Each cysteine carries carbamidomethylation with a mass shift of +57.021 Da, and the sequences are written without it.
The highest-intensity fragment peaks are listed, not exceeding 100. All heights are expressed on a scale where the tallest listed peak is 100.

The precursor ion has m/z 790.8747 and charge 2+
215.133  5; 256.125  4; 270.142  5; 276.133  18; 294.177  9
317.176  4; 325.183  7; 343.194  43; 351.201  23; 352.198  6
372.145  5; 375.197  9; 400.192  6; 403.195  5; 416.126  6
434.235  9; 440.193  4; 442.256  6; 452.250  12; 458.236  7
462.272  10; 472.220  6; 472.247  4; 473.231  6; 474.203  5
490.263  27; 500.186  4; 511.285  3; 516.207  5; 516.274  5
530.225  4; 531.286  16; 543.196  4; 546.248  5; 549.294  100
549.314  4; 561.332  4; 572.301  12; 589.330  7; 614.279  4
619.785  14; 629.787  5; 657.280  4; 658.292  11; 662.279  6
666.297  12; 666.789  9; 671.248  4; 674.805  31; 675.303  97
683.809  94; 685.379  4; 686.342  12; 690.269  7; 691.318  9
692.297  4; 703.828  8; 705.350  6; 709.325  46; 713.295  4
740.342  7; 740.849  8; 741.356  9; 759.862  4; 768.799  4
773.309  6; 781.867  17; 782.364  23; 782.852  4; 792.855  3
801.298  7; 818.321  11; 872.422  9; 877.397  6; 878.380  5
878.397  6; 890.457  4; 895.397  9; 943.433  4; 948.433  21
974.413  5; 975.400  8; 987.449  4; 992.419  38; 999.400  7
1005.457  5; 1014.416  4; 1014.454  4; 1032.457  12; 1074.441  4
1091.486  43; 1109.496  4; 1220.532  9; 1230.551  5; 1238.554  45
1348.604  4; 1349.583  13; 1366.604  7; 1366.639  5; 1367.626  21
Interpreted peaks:
294.177 → y2+ +FK
351.201 → y3+ +G
452.250 → y4+ +T
549.294 → y5+ +P
709.325 → y6+ +C
895.397 → y7+ +W
992.419 → y8+ +D(-h2o)
1091.486 → y9+ +V
546.248 → y9++
1238.554 → y10+ +F
619.785 → y10++
1366.604 → y11+ +Q
683.809 → y11++
740.342 → y12++ +I
215.133 → b2+ +TI
343.194 → b3+ +Q
490.263 → b4+ +F
589.330 → b5+ +V
686.342 → b6+ +D(-h2o)
872.422 → b7+ +W
1032.457 → b8+ +C
1230.551 → b10+ +PT
434.235 → y4-H2O+
531.286 → y5-H2O+
691.318 → y6-H2O+
692.297 → y6-NH3+
877.397 → y7-H2O+
878.380 → y7-NH3+
974.413 → y8-H2O+
975.400 → y8-NH3+
1220.532 → y10-H2O+
1348.604 → y11-H2O+
1349.583 → y11-NH3+
674.805 → y11-H2O++
675.303 → y11-NH3++
325.183 → b3-H2O+
472.247 → b4-H2O+
473.231 → b4-NH3+
572.301 → b5-NH3+
1014.454 → b8-H2O+
561.332 → a5+
781.867 → p-H2O++
782.364 → p-NH3++
256.125 → internal PTG
276.133 → internal QF
375.197 → internal QFV
403.195 → internal PTGF
543.196 → internal VD(-h2o)WC
740.849 → y12++ M+1
741.356 → y12++ M+2
878.397 → y7-H2O+ M+1
Proposed peptide: TIQFVD(-h2o)WCPTGFK (90%)
Chemical formula: C75H105N17O19S
Calculated mass: 1579.7493 Da
Precursor error: -9.2 ppm
Share of listed intensity explained: 75%
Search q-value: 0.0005
Order not shown by the fragments: F12-K13

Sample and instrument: The protease used was trypsin. Spectra were acquired on timsTOF Pro.